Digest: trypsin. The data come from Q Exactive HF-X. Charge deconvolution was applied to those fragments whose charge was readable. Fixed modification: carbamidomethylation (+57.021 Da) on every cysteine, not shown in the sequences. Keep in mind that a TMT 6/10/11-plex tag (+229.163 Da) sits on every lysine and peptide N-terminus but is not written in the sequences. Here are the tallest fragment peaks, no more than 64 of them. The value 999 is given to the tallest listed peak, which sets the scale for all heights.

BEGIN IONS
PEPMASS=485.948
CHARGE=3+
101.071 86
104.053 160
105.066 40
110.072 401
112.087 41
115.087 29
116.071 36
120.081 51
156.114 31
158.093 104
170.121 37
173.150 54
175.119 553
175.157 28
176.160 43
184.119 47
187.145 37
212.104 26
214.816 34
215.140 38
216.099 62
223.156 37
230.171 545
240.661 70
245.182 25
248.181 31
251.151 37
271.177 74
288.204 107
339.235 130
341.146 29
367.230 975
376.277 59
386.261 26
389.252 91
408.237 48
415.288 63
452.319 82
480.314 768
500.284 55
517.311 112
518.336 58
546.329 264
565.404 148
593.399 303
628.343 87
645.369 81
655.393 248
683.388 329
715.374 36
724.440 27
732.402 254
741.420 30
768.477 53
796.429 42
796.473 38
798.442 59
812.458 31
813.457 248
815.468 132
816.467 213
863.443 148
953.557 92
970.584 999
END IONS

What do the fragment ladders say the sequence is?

For the precursor at m/z 485.948 in charge state 3+, the neutral mass is 1454.822 Da.

y ions in order from the C-terminus, measured from water plus a proton (19.018):
y1 175.119: +156.101 = R
y2 288.204: +113.085 = L/I
y3 389.252: +101.048 = T
y4 517.311: +128.059 = Q
y5 645.369: +128.058 = Q
y6 732.402: +87.033 = S
y7 863.443: +131.041 = M
How far from the last y ion to MH+? 592.39 = an unassigned stretch

Starting from a proton (1.007), the b series reads from the N-terminus:
b1 367.230: +366.223 = H with the terminal +229.16
b2 480.314: +113.084 = L/I
b3 593.399: +113.085 = L/I
b4 724.440: +131.041 = M

Peptide: HLLMSQQTLR | calculated mass: 1454.823 Da. Caveat: nothing in these steps tells L from I.

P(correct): 99%
Explained peaks: [(175.119, "y1"), (288.204, "y2"), (389.252, "y3"), (517.311, "y4"), (645.369, "y5"), (732.402, "y6"), (863.443, "y7"), (367.230, "b1"), (184.119, "b1++"), (480.314, "b2"), (240.661, "b2++"), (593.399, "b3"), (724.440, "b4"), (158.093, "y1-NH3"), (271.177, "y2-NH3"), (500.284, "y4-NH3"), (628.343, "y5-NH3"), (715.374, "y6-NH3"), (339.235, "a1"), (452.319, "a2"), (565.404, "a3"), (187.145, "internal-TL-CO"), (215.140, "internal-TL"), (216.099, "internal-SQ"), (101.071, "Imm-Q"), (104.053, "Imm-M"), (110.072, "Imm-H"), (112.087, "Imm-R-NH3"), (230.171, "cleaved tag")]